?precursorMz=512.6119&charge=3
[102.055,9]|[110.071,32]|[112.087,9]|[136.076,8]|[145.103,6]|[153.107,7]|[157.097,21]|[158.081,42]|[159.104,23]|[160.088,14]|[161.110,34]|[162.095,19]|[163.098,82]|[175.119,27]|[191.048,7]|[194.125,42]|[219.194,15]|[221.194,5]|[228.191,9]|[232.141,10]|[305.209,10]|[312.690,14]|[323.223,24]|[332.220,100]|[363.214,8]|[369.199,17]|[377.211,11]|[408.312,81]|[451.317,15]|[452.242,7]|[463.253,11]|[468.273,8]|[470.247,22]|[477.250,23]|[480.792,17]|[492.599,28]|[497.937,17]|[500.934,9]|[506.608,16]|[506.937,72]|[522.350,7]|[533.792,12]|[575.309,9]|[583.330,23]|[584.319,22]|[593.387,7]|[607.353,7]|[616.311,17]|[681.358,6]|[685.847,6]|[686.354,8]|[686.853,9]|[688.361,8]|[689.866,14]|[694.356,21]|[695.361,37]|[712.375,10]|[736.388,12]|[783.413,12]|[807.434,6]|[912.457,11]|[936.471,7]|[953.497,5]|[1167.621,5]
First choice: [+304.2054]-YREAELTHGR (prob. 0.99)
Mods: an iTRAQ 8-plex tag on the N-terminus
Chemical formula: C59[13C]7H106N21[15N]O20
Calculated mass: 1534.8159 Da
Share of listed intensity explained: 37%
Backbone bonds with an ion: 9 of 9
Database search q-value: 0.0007
From protein: Uncharacterized protein (PTTT1_LOCUS39300, A0A8J9SEX7)
Residues: 31-40
Fragment matches:
102.055: immonium E
110.071: immonium H
112.087: immonium R-NH3
136.076: immonium Y
175.119: y1
232.141: y2
312.690: b2++
369.199: y3
377.211: b3++
452.242: y4-H2O
468.273: b1
470.247: y4
477.250: b5++
506.608: prec-H2O+++
506.937: prec-NH3+++
533.792: b6++
575.309: b7-H2O++
583.330: y5
584.319: b7++
607.353: b2-NH3
681.358: b9++
694.356: y6-H2O
712.375: y6
736.388: b3-NH3
783.413: y7
807.434: b4-NH3
912.457: y8
936.471: b5-NH3
953.497: b5
1167.621: b7

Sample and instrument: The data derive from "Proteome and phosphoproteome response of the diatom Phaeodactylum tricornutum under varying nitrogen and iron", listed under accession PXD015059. The sample was obtained from Phaeodactylum tricornutum. Recorded for this sample: material: cells. Enzyme: trypsin. Measurements were performed with LTQ Orbitrap Velos as the instrument.